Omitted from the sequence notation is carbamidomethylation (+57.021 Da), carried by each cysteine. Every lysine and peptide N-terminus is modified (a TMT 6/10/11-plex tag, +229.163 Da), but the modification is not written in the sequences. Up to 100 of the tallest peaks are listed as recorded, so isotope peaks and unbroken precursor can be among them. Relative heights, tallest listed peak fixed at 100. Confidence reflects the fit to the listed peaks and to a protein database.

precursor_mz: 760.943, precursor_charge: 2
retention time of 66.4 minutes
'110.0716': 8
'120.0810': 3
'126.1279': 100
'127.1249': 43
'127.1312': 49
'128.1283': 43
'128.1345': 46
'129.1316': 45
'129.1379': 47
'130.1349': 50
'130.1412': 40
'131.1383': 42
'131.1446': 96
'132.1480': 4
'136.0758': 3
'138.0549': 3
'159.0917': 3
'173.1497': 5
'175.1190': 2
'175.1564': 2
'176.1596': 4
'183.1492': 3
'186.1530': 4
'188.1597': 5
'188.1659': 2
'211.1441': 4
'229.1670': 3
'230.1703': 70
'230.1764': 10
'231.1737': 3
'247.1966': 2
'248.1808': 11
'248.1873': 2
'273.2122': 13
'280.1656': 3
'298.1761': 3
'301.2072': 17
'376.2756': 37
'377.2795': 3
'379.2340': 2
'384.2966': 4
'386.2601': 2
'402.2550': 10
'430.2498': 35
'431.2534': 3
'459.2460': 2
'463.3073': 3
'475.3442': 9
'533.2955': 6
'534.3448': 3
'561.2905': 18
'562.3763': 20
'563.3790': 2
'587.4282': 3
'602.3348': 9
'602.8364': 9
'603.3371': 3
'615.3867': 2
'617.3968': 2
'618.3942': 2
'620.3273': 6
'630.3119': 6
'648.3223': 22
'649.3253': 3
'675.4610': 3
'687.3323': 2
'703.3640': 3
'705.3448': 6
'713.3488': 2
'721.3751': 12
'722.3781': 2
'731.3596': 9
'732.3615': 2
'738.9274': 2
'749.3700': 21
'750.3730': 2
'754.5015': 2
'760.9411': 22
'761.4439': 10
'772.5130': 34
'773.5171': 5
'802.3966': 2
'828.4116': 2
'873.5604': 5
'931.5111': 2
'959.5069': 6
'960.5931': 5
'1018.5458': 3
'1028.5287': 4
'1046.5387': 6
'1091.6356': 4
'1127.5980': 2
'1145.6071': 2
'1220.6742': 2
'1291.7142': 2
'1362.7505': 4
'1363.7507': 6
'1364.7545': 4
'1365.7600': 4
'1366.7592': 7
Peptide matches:
1. AEMSTPLSVK (high)
Calculated monoisotopic mass: 1519.8686 Da | Matched intensity: 87% | Cleavages seen: 9 of 9 | Taxon: Homo sapiens | Order not fixed by the main ion series: none
Fragment matches: 126.1279 = tag reporter | 127.1249 = tag reporter | 127.1312 = tag reporter | 128.1283 = tag reporter | 128.1345 = tag reporter | 129.1316 = tag reporter | 129.1379 = tag reporter | 130.1349 = tag reporter | 130.1412 = tag reporter | 131.1383 = tag reporter | 131.1446 = tag reporter | 132.1480 = tag reporter iso1 | 183.1492 = int(PL-CO) | 211.1441 = int(PL) | 230.1703 = intact tag | 231.1737 = intact tag iso1 | 273.2122 = a1+ | 280.1656 = int(PLS-H2O) | 298.1761 = int(PLS) | 301.2072 = b1+ | 376.2756 = y1+ | 377.2795 = y1+ iso1 | 402.2550 = a2+ | 430.2498 = b2+ | 431.2534 = b2+ iso1 | 475.3442 = y2+ | 533.2955 = a3+ | 561.2905 = b3+ | 562.3763 = y3+ | 563.3790 = y3+ iso1 | 620.3273 = a4+ | 630.3119 = b4-H2O+ | 648.3223 = b4+ | 649.3253 = b4+ iso1 | 675.4610 = y4+ | 721.3751 = a5+ | 722.3781 = a5+ iso1 | 731.3596 = b5-H2O+ | 732.3615 = b5-H2O+ iso1 | 749.3700 = b5+ | 750.3730 = b5+ iso1 | 754.5015 = y5-H2O+ | 760.9411 = p++ | 761.4439 = p++ iso1 | 772.5130 = y5+ | 773.5171 = y5+ iso1 | 828.4116 = b6-H2O+ | 873.5604 = y6+ | 931.5111 = a7+ | 959.5069 = b7+ | 960.5931 = y7+ | 1018.5458 = a8+ | 1028.5287 = b8-H2O+ | 1046.5387 = b8+ | 1091.6356 = y8+ | 1127.5980 = b9-H2O+ | 1145.6071 = b9+ | 1220.6742 = y9+

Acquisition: Sample species: Homo sapiens. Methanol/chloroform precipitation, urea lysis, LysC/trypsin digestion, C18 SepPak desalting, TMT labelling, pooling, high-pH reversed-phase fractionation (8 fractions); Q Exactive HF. Enzyme: trypsin. Acquisition details: instrument Q Exactive HF, fragmentation HCD.